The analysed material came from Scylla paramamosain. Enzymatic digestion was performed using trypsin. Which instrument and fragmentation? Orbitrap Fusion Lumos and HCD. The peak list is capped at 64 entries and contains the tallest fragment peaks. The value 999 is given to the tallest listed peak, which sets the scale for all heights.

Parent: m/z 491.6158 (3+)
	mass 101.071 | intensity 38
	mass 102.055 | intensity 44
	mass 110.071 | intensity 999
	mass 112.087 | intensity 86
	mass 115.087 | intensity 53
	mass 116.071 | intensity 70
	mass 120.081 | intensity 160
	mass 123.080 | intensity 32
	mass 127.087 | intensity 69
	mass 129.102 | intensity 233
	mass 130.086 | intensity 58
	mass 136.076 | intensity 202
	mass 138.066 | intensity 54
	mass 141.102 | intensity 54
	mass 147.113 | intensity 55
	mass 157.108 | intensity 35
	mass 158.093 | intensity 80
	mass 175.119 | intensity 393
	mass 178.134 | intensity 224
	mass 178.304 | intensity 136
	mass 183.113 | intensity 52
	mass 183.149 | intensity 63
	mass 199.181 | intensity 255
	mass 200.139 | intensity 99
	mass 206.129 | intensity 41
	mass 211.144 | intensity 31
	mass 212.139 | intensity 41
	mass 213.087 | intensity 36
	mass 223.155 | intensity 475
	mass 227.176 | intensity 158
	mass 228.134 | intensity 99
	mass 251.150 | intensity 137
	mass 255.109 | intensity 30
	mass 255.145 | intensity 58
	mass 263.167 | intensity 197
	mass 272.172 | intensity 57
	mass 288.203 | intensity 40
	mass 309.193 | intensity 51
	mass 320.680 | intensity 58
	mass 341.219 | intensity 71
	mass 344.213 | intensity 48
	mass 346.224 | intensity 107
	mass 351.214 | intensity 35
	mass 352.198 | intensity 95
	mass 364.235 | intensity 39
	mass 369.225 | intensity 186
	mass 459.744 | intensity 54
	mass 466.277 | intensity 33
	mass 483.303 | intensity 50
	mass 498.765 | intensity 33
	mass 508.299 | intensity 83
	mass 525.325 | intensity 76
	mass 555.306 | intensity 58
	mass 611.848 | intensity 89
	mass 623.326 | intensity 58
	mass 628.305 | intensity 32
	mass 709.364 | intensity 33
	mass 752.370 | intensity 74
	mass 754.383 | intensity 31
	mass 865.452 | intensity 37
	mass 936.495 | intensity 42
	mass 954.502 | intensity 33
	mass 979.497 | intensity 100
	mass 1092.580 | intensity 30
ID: HILINIEDRPPR
Certainty: near certain, 99%
Modified residues: none
Molecular formula: C65H109N21O18
Precursor error: -0.3 ppm
Share of listed intensity explained: 68%
Backbone bonds with an ion: 8 of 11
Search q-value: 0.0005
Taxon: Scylla paramamosain
Order not fixed by the main ion series: H1-I2, N5-E7
Fragment ions: 102.055 [imm(E)] | 110.071 [imm(H)] | 112.087 [imm(R-NH3)] | 157.108 [y1-H2O] | 158.093 [y1-NH3] | 175.119 [y1] | 199.181 [int. IL-CO] | 200.139 [int. IN-CO] | 223.155 [a2] | 227.176 [int. IL] | 228.134 [int. IN] | 251.150 [b2] | 255.145 [y2-NH3] | 263.167 [y4²⁺] | 272.172 [y2] | 320.680 [y5²⁺] | 341.219 [int. LIN] | 344.213 [b6-NH3²⁺] | 346.224 [b3-H2O] | 351.214 [y3-H2O] | 352.198 [y3-NH3] | 364.235 [b3] | 369.225 [y3] | 498.765 [y8²⁺] | 508.299 [y4-NH3] | 525.325 [y4] | 555.306 [y9²⁺] | 611.848 [y10²⁺] | 623.326 [y5-NH3] | 752.370 [y6-NH3] | 865.452 [y7-NH3] | 979.497 [y8-NH3] | 1092.580 [y9-NH3]